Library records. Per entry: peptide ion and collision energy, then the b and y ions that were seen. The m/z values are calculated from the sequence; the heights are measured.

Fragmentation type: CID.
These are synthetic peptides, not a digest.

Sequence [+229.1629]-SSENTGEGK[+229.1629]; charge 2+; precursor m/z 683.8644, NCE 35
1050.526	0.290 (y8)
991.453	0.170 (b8)
963.494	0.130 (y7)
934.432	0.750 (b7)
834.452	0.550 (y6)
805.389	0.150 (b6)
748.367	0.260 (b5)
720.409	0.350 (y5)
647.320	0.430 (b4)
619.361	0.630 (y4)
562.340	0.120 (y3)
533.277	0.380 (b3)
525.767	0.040 (y8^2)
482.251	0.010 (y7^2)
433.297	1.000 (y2)
417.730	0.030 (y6^2)
404.234	0.150 (b2)
376.276	0.190 (y1)
360.708	0.020 (y5^2)
317.202	0.250 (b1)

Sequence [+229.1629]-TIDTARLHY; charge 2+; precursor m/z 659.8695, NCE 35
1000.599	0.050 (b7)
988.521	0.090 (y8)
887.515	0.070 (b6)
875.437	0.080 (y7)
760.410	0.790 (y6)
731.414	0.070 (b5)
588.325	0.040 (y4)
569.333	1.000 (b8^2)
559.329	0.970 (b3)
500.803	0.070 (b7^2)
444.302	0.250 (b2)
432.224	0.050 (y3)
331.218	0.090 (b1)
330.185	0.010 (y5^2)
319.140	0.080 (y2)

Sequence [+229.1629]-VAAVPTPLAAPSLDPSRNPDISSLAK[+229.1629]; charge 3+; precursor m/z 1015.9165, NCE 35
1873.074	0.053 (b17)
1629.941	0.039 (b15)
1628.880	0.013 (y13)
1532.889	0.276 (b14)
1513.854	0.145 (y12)
1417.862	0.026 (b13)
1359.255	0.145 (y25^2)
1335.737	0.092 (b25^2)
1329.769	0.026 (y10)
1323.737	0.132 (y24^2)
1300.218	0.039 (b24^2)
1288.218	0.066 (y23^2)
1243.676	0.066 (b23^2)
1238.684	0.605 (y22^2)
1217.745	0.026 (b11)
1200.160	0.039 (b22^2)
1190.158	0.079 (y21^2)
1173.668	0.066 (y9)
1156.644	0.053 (b21^2)
1139.634	0.118 (y20^2)
1120.693	0.079 (b10)
1100.102	0.276 (b20^2)
1091.107	0.026 (y19^2)
1059.625	0.053 (y8)
1049.656	0.026 (b9)
1042.589	0.013 (b19^2)
1034.565	0.013 (y18^2)
994.062	1.000 (b18^2)
978.619	0.092 (b8)
963.528	0.368 (y16^2)
962.572	0.579 (y7)
937.041	0.053 (b17^2)
915.002	0.066 (y15^2)
847.545	0.158 (y6)
814.944	0.053 (y13^2)
768.482	0.079 (b6)
757.430	0.869 (y12^2)
734.461	0.066 (y5)
708.904	0.026 (y11^2)
667.434	0.053 (b5)
647.429	0.026 (y4)
587.337	0.026 (y9^2)
570.381	0.250 (b4)
560.397	0.039 (y3)
530.316	0.039 (y8^2)
471.313	0.171 (b3)
447.313	0.053 (y2)
400.276	0.079 (b2)
376.276	0.158 (y1)
329.239	0.039 (b1)

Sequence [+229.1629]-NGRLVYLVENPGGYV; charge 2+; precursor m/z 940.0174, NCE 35
1598.885	0.010 (b13)
1535.822	0.040 (y14)
1387.790	0.364 (b10)
1322.699	0.020 (y12)
1273.747	0.232 (b9)
1209.615	0.010 (y11)
1144.704	0.192 (b8)
1110.547	0.020 (y10)
1045.636	0.182 (b7)
932.552	0.040 (b6)
881.478	1.000 (b14^2)
834.399	0.061 (y8)
799.946	0.596 (b13^2)
771.435	0.182 (b12^2)
769.488	0.121 (b5)
768.414	0.131 (y14^2)
742.925	0.081 (b11^2)
739.904	0.121 (y13^2)
735.331	0.071 (y7)
694.398	0.727 (b10^2)
670.420	0.364 (b4)
637.377	0.212 (b9^2)
606.288	0.061 (y6)
572.856	0.081 (b8^2)
557.336	0.030 (b3)
523.321	0.081 (b7^2)
492.245	0.273 (y5)
401.235	0.010 (b2)
395.193	0.010 (y4)
344.213	0.030 (b1)
338.171	0.010 (y3)

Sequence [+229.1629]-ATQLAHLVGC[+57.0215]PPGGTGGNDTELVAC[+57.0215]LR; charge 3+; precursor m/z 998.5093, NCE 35
1930.875	0.030 (y19)
1713.823	0.120 (y17)
1616.770	0.060 (y16)
1519.717	0.030 (y15)
1462.695	0.020 (y14)
1410.204	0.020 (b26^2)
1405.674	0.020 (y13)
1353.662	0.030 (b25^2)
1304.626	0.050 (y12)
1280.698	0.150 (b10)
1273.647	0.040 (b24^2)
1247.605	0.010 (y11)
1238.129	0.050 (b23^2)
1190.583	0.100 (y10)
1188.594	0.060 (b22^2)
1140.547	0.020 (y22^2)
1132.052	0.060 (b21^2)
1120.668	0.040 (b9)
1072.017	0.020 (y21^2)
1063.646	0.100 (b8)
1017.007	0.040 (b19^2)
965.941	0.140 (y19^2)
964.578	0.100 (b7)
961.514	0.090 (y8)
937.430	0.030 (y18^2)
873.962	0.020 (b16^2)
860.466	0.020 (y7)
857.415	1.000 (y17^2)
851.494	0.090 (b6)
845.451	0.030 (b15^2)
808.888	0.060 (y16^2)
794.927	0.030 (b14^2)
766.416	0.020 (b13^2)
760.362	0.020 (y15^2)
731.423	0.050 (y6)
714.435	0.180 (b5)
689.379	0.020 (b11^2)
643.398	0.150 (b4)
640.853	0.090 (b10^2)
618.339	0.040 (y5)
595.795	0.070 (y10^2)
560.837	0.090 (b9^2)
532.327	0.090 (b8^2)
530.314	0.050 (b3)
519.271	0.070 (y4)
482.793	0.180 (b7^2)
448.234	0.020 (y3)
426.250	0.190 (b6^2)
301.207	0.010 (b1)

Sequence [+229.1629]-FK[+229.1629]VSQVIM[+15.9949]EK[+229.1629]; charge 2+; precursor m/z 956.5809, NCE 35
1536.886	0.590 (b9)
1535.923	0.310 (y9)
1407.843	0.270 (b8)
1260.808	1.000 (b7)
1178.665	0.290 (y8)
1147.724	0.800 (b6)
1079.597	0.700 (y7)
1048.656	0.370 (b5)
992.565	0.090 (y6)
920.597	0.290 (b4)
864.506	0.110 (y5)
833.565	0.780 (b3)
768.465	0.320 (y9^2)
765.438	0.390 (y4)
734.497	0.780 (b2)
704.425	0.060 (b8^2)
652.354	0.430 (y3)
630.908	0.180 (b7^2)
589.836	0.020 (y8^2)
574.366	0.070 (b6^2)
524.831	0.040 (b5^2)
505.318	0.400 (y2)
377.239	0.160 (b1)
376.276	0.980 (y1)

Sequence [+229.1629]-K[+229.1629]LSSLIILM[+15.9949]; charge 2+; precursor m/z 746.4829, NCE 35
1326.912	0.050 (b8)
1213.828	0.130 (b7)
1100.744	0.150 (b6)
987.660	0.050 (b5)
874.576	0.010 (b4)
787.544	0.010 (b3)
705.422	0.070 (y6)
700.512	0.050 (b2)
663.960	0.860 (b8^2)
607.418	1.000 (b7^2)
587.428	0.040 (b1)
550.876	0.650 (b6^2)
494.334	0.200 (b5^2)
437.792	0.040 (b4^2)
392.221	0.020 (y3)
279.137	0.050 (y2)

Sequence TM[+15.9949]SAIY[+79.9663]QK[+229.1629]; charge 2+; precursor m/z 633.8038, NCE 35
1018.517	0.470 (y6)
931.485	0.230 (y5)
891.332	0.090 (b7)
860.448	0.780 (y4)
763.273	0.150 (b6)
747.364	1.000 (y3)
583.280	0.050 (y7^2)
520.244	0.200 (b5)
509.762	0.160 (y6^2)
504.334	0.410 (y2)
466.246	0.020 (y5^2)
430.728	0.080 (y4^2)
407.159	0.220 (b4)
376.276	0.330 (y1)
336.122	0.090 (b3)
249.090	0.160 (b2)

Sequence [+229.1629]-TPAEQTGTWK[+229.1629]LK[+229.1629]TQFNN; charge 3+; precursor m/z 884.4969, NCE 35
1450.878	0.031 (y8)
1203.193	0.169 (b15^2)
1201.605	0.046 (b9)
1161.136	1.000 (y16^2)
1129.659	0.062 (b14^2)
1112.610	0.031 (y15^2)
1093.620	0.108 (y7)
1077.091	0.092 (y14^2)
1065.630	0.077 (b13^2)
1015.526	0.292 (b8)
1012.570	0.077 (y13^2)
980.536	0.108 (y6)
948.541	0.092 (y12^2)
914.478	0.031 (b7)
898.017	0.046 (y11^2)
869.506	0.261 (y10^2)
857.457	0.077 (b6)
836.477	0.200 (b11^2)
818.982	0.092 (y9^2)
779.935	0.323 (b10^2)
756.409	0.077 (b5)
725.943	0.062 (y8^2)
628.350	0.123 (b4)
623.278	0.015 (y5)
499.308	0.046 (b3)
331.218	0.261 (b1)

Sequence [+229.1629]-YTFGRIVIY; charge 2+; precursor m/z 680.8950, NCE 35
1179.709	0.030 (b8)
1066.625	0.080 (b7)
968.556	0.230 (y8)
967.556	0.020 (b6)
867.509	0.100 (y7)
854.472	0.030 (b5)
720.440	0.040 (y6)
698.371	0.040 (b4)
663.419	0.150 (y5)
641.350	0.070 (b3)
590.358	1.000 (b8^2)
533.816	0.600 (b7^2)
507.318	0.010 (y4)
494.281	0.090 (b2)
484.782	0.110 (y8^2)
427.740	0.250 (b5^2)
394.234	0.020 (y3)
393.234	0.100 (b1)
295.165	0.040 (y2)

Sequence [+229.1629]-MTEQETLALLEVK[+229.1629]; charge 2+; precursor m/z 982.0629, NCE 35
1602.915	0.220 (y12)
1587.850	0.200 (b12)
1501.867	0.110 (y11)
1488.782	0.380 (b11)
1372.825	0.250 (y10)
1359.739	0.350 (b10)
1246.655	0.700 (b9)
1244.766	0.230 (y9)
1133.571	1.000 (b8)
1115.724	0.450 (y8)
1062.534	0.520 (b7)
1014.676	0.320 (y7)
949.450	0.470 (b6)
901.592	0.740 (y6)
848.402	0.620 (b5)
830.555	0.600 (y5)
751.437	0.010 (y11^2)
719.360	0.330 (b4)
717.471	0.680 (y4)
686.916	0.010 (y10^2)
604.387	0.510 (y3)
591.301	0.380 (b3)
558.365	0.030 (y8^2)
475.344	0.580 (y2)
462.258	0.140 (b2)
376.276	0.490 (y1)
361.211	0.160 (b1)